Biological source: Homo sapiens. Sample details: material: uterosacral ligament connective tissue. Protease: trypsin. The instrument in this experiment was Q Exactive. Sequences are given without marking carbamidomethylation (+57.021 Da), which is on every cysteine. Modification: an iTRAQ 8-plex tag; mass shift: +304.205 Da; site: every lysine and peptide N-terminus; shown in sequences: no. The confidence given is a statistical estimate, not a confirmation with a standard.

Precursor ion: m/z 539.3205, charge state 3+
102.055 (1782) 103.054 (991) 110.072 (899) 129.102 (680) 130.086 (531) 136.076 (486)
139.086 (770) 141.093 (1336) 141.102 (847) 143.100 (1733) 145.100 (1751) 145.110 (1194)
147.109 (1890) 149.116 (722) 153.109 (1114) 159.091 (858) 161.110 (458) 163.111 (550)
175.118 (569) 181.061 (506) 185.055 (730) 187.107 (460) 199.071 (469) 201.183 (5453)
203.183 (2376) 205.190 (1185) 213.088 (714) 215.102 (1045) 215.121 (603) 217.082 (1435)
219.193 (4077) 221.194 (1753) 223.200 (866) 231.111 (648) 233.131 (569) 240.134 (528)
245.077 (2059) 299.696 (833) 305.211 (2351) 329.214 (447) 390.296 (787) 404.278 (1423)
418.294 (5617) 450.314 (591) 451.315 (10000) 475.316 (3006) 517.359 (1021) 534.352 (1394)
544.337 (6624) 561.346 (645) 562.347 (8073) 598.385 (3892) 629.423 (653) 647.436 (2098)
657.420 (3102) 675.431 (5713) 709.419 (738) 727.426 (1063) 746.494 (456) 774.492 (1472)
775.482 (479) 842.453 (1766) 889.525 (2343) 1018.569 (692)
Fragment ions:
451.315	y1
598.385	y2
299.696	y2^2
727.426	y3
842.453	y4
418.294	b1
475.316	b2
562.347	b3
675.431	b4
774.492	b5
889.525	b6
1018.569	b7
709.419	y3-H2O
544.337	b3-H2O
657.420	b4-H2O
390.296	a1
534.352	a3
647.436	a4
187.107	int. VD-CO
215.102	int. VD
217.082	int. DE-CO
245.077	int. DE
102.055	Imm-E
305.211	whole tag
Possible sequences:
* LGSLVDEFK [0.99]
Modified residues: only the fixed ones
Chemical formula: C60[13C]14H122N16[15N]2O21
Calculated mass: 1614.9442 Da
Taxon: Homo sapiens
Measured neutral mass: 1614.940 Da
Residues the ladder does not order: none